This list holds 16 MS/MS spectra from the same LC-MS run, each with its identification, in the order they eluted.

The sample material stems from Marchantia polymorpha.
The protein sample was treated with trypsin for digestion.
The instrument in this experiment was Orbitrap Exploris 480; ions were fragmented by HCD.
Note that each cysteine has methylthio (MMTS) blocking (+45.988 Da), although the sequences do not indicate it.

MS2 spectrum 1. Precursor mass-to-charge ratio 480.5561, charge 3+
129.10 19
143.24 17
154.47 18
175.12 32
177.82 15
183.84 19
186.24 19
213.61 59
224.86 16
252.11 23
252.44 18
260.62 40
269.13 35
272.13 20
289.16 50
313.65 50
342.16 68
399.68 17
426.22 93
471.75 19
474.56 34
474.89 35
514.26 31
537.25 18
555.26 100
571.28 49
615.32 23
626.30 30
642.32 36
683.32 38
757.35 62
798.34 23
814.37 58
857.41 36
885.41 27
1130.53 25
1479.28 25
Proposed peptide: ERVEGADGAEHNR
Assignment confidence: very high
Other contenders: none found
Precursor mass error: -5.9 ppm | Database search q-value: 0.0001
Peaks accounted for: y1 = 175.12; y3^2+ = 213.61; int. HN = 252.11; y2-NH3 = 272.13; y2 = 289.16; y5^2+ = 313.65; y6^2+ = 342.16; y7^2+ = 399.68; y3 = 426.22; prec-H2O^3+ = 474.56; prec-H2O^3+ M+1 = 474.89; b4 = 514.26; y4-H2O = 537.25; y4 = 555.26; b5 = 571.28; y5 = 626.30; b6 = 642.32; y6 = 683.32; b7 = 757.35; y7 = 798.34; b8 = 814.37; a9 = 857.41; b9 = 885.41

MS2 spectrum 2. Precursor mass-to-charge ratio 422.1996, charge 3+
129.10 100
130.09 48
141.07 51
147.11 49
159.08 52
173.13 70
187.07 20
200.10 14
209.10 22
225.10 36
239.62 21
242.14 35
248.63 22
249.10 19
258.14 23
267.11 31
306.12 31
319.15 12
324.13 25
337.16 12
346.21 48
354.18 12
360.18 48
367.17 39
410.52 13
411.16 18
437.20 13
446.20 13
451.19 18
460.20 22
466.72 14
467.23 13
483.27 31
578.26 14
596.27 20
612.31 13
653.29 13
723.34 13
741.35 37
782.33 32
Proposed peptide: GEHSLEEHAQK
Assignment confidence: very high
Other contenders: none found
Precursor mass error: -5.8 ppm | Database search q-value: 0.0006
Peaks accounted for: y1-H2O = 129.10; y1-NH3 = 130.09; y1 = 147.11; a2 = 159.08; b2 = 187.07; int. AQ = 200.10; int. HA = 209.10; int. HS = 225.10; y4^2+ = 242.14; int. EH-H2O = 249.10; y2-NH3 = 258.14; int. EH = 267.11; b3-H2O = 306.12; b3 = 324.13; int. HAQ = 337.16; y3 = 346.21; y9^3+ = 360.18; b4 = 411.16; b8-H2O^2+ = 451.19; b8^2+ = 460.20; int. EHSL = 467.23; y4 = 483.27; y5 = 612.31; b6 = 653.29; y6-H2O = 723.34; y6 = 741.35; b7 = 782.33

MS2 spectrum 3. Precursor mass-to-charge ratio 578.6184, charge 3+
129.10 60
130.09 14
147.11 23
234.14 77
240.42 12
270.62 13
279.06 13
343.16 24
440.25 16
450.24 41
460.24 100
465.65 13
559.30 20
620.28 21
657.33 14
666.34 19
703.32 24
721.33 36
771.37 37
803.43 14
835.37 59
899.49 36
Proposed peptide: RAM[Oxidation]GSTTNPDKVPESK
Assignment confidence: high
Other contenders: none found
Precursor mass error: -4.6 ppm | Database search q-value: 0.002
Peaks accounted for: y1-H2O = 129.10; y1-NH3 = 130.09; y1 = 147.11; y2 = 234.14; int. PDKV = 440.25; y8^2+ = 450.24; y4 = 460.24; b6 = 620.28; b7-CH4SO = 657.33; b7-H2O = 703.32; b7 = 721.33; b8-CH4SO = 771.37; b8 = 835.37; y8 = 899.49

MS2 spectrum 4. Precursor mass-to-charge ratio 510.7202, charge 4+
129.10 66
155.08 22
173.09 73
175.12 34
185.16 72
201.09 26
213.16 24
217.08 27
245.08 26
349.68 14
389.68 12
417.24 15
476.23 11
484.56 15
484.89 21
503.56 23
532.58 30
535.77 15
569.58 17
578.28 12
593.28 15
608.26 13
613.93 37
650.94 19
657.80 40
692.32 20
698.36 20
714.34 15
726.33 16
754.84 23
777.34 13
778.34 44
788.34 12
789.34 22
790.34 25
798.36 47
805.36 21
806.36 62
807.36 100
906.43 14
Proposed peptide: AEDESGHEDRTDSGHIER
Assignment confidence: very high
Other contenders: none found
Precursor mass error: -2.9 ppm | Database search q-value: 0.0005
Peaks accounted for: a2 = 173.09; y1 = 175.12; b2 = 201.09; int. ES = 217.08; int. ED = 245.08; y6^2+ = 349.68; y3 = 417.24; y12^3+ = 484.56; y12^3+ M+1 = 484.89; y13^3+ = 503.56; y14^3+ = 532.58; y9^2+ = 535.77; y10^2+ = 593.28; y16^3+ = 613.93; y11^2+ = 657.80; y6 = 698.36; y12^2+ = 726.33; y13^2+ = 754.84; y14^2+ = 798.36

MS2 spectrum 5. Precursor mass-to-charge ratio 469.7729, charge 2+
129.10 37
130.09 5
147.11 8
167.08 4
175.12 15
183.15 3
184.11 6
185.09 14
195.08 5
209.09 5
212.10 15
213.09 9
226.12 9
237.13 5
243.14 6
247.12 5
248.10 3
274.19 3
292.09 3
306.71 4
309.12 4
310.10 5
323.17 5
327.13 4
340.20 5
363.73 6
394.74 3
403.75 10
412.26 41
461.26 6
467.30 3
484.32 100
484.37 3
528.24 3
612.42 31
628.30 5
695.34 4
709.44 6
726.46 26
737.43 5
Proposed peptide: DPNKPIVR
Assignment confidence: very high
Other contenders: none found
Precursor mass error: -3.5 ppm | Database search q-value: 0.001
Peaks accounted for: y1 = 175.12; int. PN-CO = 184.11; a2 = 185.09; b2-H2O = 195.08; int. PN = 212.10; b2 = 213.09; int. NK = 243.14; y2 = 274.19; y5^2+ = 306.71; b3-H2O = 309.12; b3-NH3 = 310.10; b3 = 327.13; int. PNK = 340.20; y6^2+ = 363.73; y7-NH3^2+ = 403.75; y7^2+ = 412.26; prec-NH3^2+ = 461.26; y4-NH3 = 467.30; y4 = 484.32; y5 = 612.42; y6-NH3 = 709.44; y6 = 726.46

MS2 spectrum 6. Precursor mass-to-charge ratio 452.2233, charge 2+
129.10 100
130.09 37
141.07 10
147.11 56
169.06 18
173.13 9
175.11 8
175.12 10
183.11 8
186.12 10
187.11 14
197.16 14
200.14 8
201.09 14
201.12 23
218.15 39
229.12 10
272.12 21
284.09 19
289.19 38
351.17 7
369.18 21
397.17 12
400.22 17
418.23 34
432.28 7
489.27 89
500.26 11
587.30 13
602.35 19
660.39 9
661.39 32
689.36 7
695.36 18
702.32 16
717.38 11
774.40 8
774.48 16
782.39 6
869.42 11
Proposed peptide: EGDLAEAAK
Assignment confidence: very high
Other contenders: none found
Precursor mass error: -2.7 ppm | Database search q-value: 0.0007
Peaks accounted for: y1-H2O = 129.10; y1-NH3 = 130.09; y1 = 147.11; b2-H2O = 169.06; y2-H2O = 200.14; int. AE = 201.09; y2-NH3 = 201.12; y2 = 218.15; int. DL = 229.12; int. AEA = 272.12; b3-H2O = 284.09; y3 = 289.19; b4-H2O = 397.17; y4-H2O = 400.22; y4 = 418.23; y5 = 489.27; y6 = 602.35; y7 = 717.38; y8 = 774.40

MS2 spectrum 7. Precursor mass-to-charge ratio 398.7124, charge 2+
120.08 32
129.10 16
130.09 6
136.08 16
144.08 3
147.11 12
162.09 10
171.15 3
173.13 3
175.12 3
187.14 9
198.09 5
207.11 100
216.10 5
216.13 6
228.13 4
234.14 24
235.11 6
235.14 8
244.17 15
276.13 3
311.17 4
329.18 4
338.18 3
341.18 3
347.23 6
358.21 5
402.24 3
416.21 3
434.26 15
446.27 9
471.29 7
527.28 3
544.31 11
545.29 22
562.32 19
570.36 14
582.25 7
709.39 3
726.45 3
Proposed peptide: SFQSLSK
Assignment confidence: very high
Other contenders: none found
Precursor mass error: -3.0 ppm | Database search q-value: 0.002
Peaks accounted for: imm(F) = 120.08; y1-H2O = 129.10; y1-NH3 = 130.09; y1 = 147.11; int. QS-H2O = 198.09; a2 = 207.11; int. QS = 216.10; y2-H2O = 216.13; y2 = 234.14; b2 = 235.11; int. FQ = 276.13; int. QSL-H2O = 311.17; int. QSL = 329.18; y3 = 347.23; int. QSLS = 416.21; y4 = 434.26; y5-H2O = 544.31; y5-NH3 = 545.29; y5 = 562.32; y6 = 709.39
Probably co-isolated: AGVVLNPK, 2+, precursor 399.25. Ions: b3 = 228.13; y2 = 244.17; y3 = 358.21; y4 = 471.29; y5 = 570.36; y7 = 726.45

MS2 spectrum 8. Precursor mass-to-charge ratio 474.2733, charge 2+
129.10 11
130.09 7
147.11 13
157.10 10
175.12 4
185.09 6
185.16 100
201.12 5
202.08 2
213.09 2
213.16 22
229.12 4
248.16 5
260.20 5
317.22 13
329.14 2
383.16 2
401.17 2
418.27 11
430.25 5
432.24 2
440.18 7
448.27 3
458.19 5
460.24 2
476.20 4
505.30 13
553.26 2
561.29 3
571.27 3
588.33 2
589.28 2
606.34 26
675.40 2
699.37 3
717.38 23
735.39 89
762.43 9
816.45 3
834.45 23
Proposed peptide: LVETSTGLK
Assignment confidence: very high
Other contenders: none found
Precursor mass error: -1.5 ppm | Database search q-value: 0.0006
Peaks accounted for: y1-H2O = 129.10; y1-NH3 = 130.09; y1 = 147.11; a2 = 185.16; y4-NH3^2+ = 201.12; b2 = 213.16; int. VE = 229.12; y2 = 260.20; y3 = 317.22; y4 = 418.27; y5 = 505.30; y6-H2O = 588.33; y6 = 606.34; y7-H2O = 717.38; y7 = 735.39; y8-H2O = 816.45; y8 = 834.45

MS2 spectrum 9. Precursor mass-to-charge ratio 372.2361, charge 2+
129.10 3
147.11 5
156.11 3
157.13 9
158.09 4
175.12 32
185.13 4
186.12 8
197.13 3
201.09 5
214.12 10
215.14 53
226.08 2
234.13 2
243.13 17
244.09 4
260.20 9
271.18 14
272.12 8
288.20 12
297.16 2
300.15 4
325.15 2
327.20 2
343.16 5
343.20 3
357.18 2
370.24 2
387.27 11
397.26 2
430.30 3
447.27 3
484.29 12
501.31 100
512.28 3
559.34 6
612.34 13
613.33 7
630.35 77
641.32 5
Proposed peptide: IAEAVIK
Assignment confidence: high
Other contenders: none found
Precursor mass error: -1.7 ppm | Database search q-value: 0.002
Peaks accounted for: y1-H2O = 129.10; y1 = 147.11; a2 = 157.13; b2 = 185.13; y2 = 260.20; y4 = 430.30; y5 = 559.34

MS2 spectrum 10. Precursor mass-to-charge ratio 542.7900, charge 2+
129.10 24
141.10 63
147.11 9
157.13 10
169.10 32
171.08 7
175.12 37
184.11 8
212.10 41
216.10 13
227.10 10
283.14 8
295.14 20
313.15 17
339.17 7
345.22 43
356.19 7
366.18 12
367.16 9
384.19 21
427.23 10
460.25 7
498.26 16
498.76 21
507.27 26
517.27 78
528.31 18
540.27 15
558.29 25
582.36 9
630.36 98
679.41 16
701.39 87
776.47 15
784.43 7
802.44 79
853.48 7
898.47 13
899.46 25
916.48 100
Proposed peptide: APNTALGDAVR
Assignment confidence: very high
Other contenders: none found
Precursor mass error: -1.7 ppm | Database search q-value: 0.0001
Peaks accounted for: a2 = 141.10; b2 = 169.10; y1 = 175.12; int. PN-CO = 184.11; int. PN = 212.10; int. NT = 216.10; b3 = 283.14; int. PNT-H2O = 295.14; int. PNT = 313.15; y3 = 345.22; a4 = 356.19; b4-H2O = 366.18; b4-NH3 = 367.16; b4 = 384.19; y4 = 460.25; y10-H2O^2+ = 498.26; y10-NH3^2+ = 498.76; y10^2+ = 507.27; y5 = 517.27; y6 = 630.36; y7 = 701.39; y8-H2O = 784.43; y8 = 802.44; y9-H2O = 898.47; y9-NH3 = 899.46; y9 = 916.48

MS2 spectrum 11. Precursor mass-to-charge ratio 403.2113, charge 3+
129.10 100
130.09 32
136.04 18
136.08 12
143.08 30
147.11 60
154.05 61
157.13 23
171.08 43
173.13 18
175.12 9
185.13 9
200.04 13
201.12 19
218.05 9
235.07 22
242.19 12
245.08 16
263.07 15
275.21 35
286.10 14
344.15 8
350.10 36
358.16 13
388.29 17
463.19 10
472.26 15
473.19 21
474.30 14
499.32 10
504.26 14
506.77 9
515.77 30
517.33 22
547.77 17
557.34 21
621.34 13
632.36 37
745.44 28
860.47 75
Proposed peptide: ISM[Oxidation]DLDELKK
Assignment confidence: very high
Other contenders: none found
Precursor mass error: -3.7 ppm | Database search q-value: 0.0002
Peaks accounted for: y1-H2O = 129.10; y1-NH3 = 130.09; y1 = 147.11; a2 = 173.13; b2 = 201.12; int. SM[Oxidation] = 235.07; int. LK = 242.19; int. DE = 245.08; int. M[Oxidation]D = 263.07; y2 = 275.21; int. DLD = 344.15; int. SM[Oxidation]D = 350.10; int. LDE = 358.16; y3 = 388.29; b4 = 463.19; y8-CH4SO^2+ = 472.26; int. DLDE = 473.19; y4-H2O = 499.32; y8^2+ = 504.26; y9-CH4SO^2+ = 515.77; y4 = 517.33; y9^2+ = 547.77; y5 = 632.36; y6 = 745.44; y7 = 860.47

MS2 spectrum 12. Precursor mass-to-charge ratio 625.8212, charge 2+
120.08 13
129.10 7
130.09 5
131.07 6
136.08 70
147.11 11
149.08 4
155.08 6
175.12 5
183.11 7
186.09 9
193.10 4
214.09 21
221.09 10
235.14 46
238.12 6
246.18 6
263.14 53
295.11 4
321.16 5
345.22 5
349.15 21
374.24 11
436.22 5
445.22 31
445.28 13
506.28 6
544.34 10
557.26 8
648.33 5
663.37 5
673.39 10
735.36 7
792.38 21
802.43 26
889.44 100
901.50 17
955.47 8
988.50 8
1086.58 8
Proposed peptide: VYVPGSSSEGLR
Assignment confidence: very high
Other contenders: none found
Precursor mass error: -1.9 ppm | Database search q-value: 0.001
Peaks accounted for: imm(Y) = 136.08; int. PG = 155.08; y1 = 175.12; a2 = 235.14; b2 = 263.14; y3 = 345.22; y9-H2O^2+ = 436.22; y9^2+ = 445.22; y6 = 648.33; y7 = 735.36; y8 = 792.38; y9 = 889.44; y10 = 988.50

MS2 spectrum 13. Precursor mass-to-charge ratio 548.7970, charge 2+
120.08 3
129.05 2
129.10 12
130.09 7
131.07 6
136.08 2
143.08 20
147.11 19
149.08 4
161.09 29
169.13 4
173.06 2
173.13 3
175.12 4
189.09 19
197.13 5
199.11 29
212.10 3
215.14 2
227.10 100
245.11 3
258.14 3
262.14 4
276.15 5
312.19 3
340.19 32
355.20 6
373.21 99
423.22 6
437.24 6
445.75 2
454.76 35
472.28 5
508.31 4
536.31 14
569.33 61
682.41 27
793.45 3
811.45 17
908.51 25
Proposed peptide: STPEIPVPEK
Assignment confidence: very high
Other contenders: none found
Precursor mass error: -1.6 ppm | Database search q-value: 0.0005
Peaks accounted for: y1-H2O = 129.10; y1-NH3 = 130.09; y1 = 147.11; a2 = 161.09; int. PV-CO = 169.13; b2 = 189.09; int. PV = 197.13; int. TP = 199.11; int. PE = 227.10; a3 = 258.14; y2 = 276.15; int. PEI = 340.19; y3-H2O = 355.20; y3 = 373.21; int. PVPE = 423.22; int. PEIP = 437.24; y8-H2O^2+ = 445.75; y8^2+ = 454.76; y4 = 472.28; int. PEIPV = 536.31; y5 = 569.33; y6 = 682.41; y7-H2O = 793.45; y7 = 811.45; y8 = 908.51

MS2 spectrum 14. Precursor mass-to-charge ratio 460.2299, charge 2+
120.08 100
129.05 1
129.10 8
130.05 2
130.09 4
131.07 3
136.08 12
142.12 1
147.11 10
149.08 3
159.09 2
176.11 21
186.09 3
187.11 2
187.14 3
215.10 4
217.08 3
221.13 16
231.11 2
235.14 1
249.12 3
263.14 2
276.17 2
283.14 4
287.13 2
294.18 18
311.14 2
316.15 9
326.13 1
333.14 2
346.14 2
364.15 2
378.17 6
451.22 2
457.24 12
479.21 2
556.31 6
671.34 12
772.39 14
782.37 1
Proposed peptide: FTDVYFK
Assignment confidence: very high
Other contenders: none found
Precursor mass error: -3.8 ppm | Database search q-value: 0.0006
Peaks accounted for: imm(F) = 120.08; y1-H2O = 129.10; y1-NH3 = 130.09; imm(Y) = 136.08; y1 = 147.11; int. DV-CO = 187.11; int. DV = 215.10; int. TD = 217.08; a2 = 221.13; b2-H2O = 231.11; int. VY-CO = 235.14; b2 = 249.12; int. VY = 263.14; y2-H2O = 276.17; int. YF-CO = 283.14; y2 = 294.18; int. YF = 311.14; int. TDV = 316.15; b3-H2O = 346.14; b3 = 364.15; int. DVY = 378.17; y3 = 457.24; int. TDVY = 479.21; y4 = 556.31; y5 = 671.34; y6 = 772.39

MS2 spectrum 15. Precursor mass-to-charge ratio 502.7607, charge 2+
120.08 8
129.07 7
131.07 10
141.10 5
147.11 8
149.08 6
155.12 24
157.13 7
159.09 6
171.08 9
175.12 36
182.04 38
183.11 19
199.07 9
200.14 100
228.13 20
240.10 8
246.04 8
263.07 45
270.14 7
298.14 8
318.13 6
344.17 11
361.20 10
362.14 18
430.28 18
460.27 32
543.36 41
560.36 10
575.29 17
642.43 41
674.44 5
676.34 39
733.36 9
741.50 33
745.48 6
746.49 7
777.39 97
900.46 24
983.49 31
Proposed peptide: NLTTDVWR
Assignment confidence: very high
Other contenders: none found
Precursor mass error: -1.8 ppm | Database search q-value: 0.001
Peaks accounted for: imm(W) = 159.09; y1 = 175.12; a2 = 200.14; b2 = 228.13; int. TTD = 318.13; y2-NH3 = 344.17; y2 = 361.20; y3 = 460.27; y4 = 575.29; y5 = 676.34; y6 = 777.39

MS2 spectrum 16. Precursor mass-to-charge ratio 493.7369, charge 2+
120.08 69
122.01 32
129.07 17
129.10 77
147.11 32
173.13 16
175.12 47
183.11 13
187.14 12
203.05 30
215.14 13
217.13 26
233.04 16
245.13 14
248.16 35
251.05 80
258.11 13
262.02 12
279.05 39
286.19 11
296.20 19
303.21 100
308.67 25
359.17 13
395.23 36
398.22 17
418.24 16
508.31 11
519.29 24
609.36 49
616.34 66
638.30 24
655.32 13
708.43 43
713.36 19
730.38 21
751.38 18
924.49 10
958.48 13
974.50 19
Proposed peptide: CEVTLFTK
Assignment confidence: very high
Other contenders: none found
Precursor mass error: -2.1 ppm | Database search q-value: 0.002
Peaks accounted for: imm(F) = 120.08; a1 = 122.01; y1-H2O = 129.10; y1 = 147.11; y2 = 248.16; a2 = 251.05; b2 = 279.05; y3 = 395.23; y4 = 508.31; y5 = 609.36; y6 = 708.43
Probably co-isolated: AGVQEIHFLPFNPTDKR, 4+, precursor 493.01. Ions: b2 = 129.07; y1 = 175.12; y2 = 303.21; y3 = 418.24; y4 = 519.29; y5 = 616.34; y6 = 730.38; y8 = 974.50